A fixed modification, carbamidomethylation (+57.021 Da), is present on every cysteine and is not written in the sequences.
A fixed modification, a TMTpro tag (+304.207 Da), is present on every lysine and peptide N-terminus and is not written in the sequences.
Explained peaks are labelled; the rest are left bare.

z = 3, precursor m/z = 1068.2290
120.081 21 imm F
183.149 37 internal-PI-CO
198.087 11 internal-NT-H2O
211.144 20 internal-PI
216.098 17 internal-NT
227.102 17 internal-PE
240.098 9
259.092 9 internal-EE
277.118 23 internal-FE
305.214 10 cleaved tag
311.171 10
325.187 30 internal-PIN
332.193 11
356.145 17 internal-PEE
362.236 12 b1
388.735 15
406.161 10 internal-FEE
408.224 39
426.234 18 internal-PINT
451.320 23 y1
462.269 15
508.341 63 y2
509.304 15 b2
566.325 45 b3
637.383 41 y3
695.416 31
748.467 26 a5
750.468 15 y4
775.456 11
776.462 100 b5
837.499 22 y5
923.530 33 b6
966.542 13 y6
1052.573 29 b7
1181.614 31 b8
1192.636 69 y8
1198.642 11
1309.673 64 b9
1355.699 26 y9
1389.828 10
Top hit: GFGPIFEEQPINTIYPEESLEGK
Reliability: confident
Modifications: only the fixed ones
Molecular formula: C135[13C]14H226N28[15N]4O45
Mass error: -2.5 ppm
Bonds covered: 16 of 22
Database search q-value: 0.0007
Source protein: Contactin-1 (Cntn1, Q63198)

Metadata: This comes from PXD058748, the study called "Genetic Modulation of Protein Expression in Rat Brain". The sample was prepared from Rattus norvegicus. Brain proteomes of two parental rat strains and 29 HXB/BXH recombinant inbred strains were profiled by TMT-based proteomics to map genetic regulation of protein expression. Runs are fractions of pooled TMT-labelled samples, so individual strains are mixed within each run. Sample details: material: whole brain. Protease used: trypsin. Spectra were recorded on Orbitrap Fusion using HCD fragmentation.